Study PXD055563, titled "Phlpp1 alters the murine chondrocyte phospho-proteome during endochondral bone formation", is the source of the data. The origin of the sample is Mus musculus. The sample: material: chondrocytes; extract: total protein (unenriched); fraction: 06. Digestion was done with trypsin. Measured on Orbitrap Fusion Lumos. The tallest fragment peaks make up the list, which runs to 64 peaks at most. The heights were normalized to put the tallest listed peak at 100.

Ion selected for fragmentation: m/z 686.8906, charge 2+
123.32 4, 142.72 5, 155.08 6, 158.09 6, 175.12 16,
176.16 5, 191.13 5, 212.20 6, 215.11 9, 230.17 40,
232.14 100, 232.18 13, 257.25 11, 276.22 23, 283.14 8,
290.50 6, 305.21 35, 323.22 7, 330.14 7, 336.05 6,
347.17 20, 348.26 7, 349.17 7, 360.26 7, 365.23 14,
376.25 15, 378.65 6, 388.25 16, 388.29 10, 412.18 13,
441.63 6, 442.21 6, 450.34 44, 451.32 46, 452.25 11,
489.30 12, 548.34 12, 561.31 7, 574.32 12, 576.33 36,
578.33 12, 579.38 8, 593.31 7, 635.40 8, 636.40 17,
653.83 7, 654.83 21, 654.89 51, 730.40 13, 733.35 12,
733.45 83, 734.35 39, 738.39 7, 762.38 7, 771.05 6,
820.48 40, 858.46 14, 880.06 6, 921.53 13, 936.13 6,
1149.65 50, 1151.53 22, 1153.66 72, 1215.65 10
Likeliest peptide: [+304.2071]-M[+15.9949]TSPGQK[+304.2071]
Match confidence: 99%
Alternative assignments: n/a
PTMs: a TMTpro tag on the N-terminus, oxidation on M1 and a TMTpro tag on K7 | Monoisotopic mass: 1371.7677 Da | Precursor mass error: -0.8 ppm | Intensity explained: 33% | Bond coverage: 6 of 6 | Species: Mus musculus | Observed mass: 1371.767 Da
Peak assignments: y1 at 451.32, y2 at 579.38, y3 at 636.40, y4 at 733.45, y5 at 820.48, y6 at 921.53, b1 at 452.25, b2-CH4SO at 489.30, b3-CH4SO at 576.33, b5-CH4SO at 730.40, b6-CH4SO at 858.46, precursor-CH4SO^2+ at 654.89, whole tag at 305.21